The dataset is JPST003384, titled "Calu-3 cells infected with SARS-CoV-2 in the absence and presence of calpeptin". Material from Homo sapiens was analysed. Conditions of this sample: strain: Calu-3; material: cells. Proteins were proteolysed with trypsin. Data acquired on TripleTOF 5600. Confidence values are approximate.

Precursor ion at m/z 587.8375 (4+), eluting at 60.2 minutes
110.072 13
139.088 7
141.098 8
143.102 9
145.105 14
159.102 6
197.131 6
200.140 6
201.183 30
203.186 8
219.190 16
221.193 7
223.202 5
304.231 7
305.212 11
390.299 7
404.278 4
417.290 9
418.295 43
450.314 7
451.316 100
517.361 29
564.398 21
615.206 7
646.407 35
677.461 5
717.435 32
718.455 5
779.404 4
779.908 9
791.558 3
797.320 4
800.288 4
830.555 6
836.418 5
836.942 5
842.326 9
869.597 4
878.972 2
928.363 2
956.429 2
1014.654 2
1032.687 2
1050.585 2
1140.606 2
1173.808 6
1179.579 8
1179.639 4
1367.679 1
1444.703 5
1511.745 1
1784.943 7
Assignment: [iTRAQ8plex]-LVEALC[Methylthio]AEHQINLIK[iTRAQ8plex]
Assignment confidence: 99%
Could also be: n/a
Error: -0.4 ppm
Source protein: Small ribosomal subunit protein eS12 (RPS12, P25398)
Taxon: Homo sapiens
Peaks accounted for:
| m/z | ion |
|---|---|
| 451.316 | y1 |
| 418.295 | b1 |
| 646.407 | b3 |
| 717.435 | b4 |
| 517.361 | b2 |
| 564.398 | y2 |
| 110.072 | imm. H |
| 305.212 | cleaved tag |
| 1179.579 | b8 |
| 390.299 | a1 |
| 1784.943 | b13 |
| 1444.703 | b10 |
| 836.418 | b12(2+) |
| 779.404 | b11(2+) |
| 1032.687 | y6 |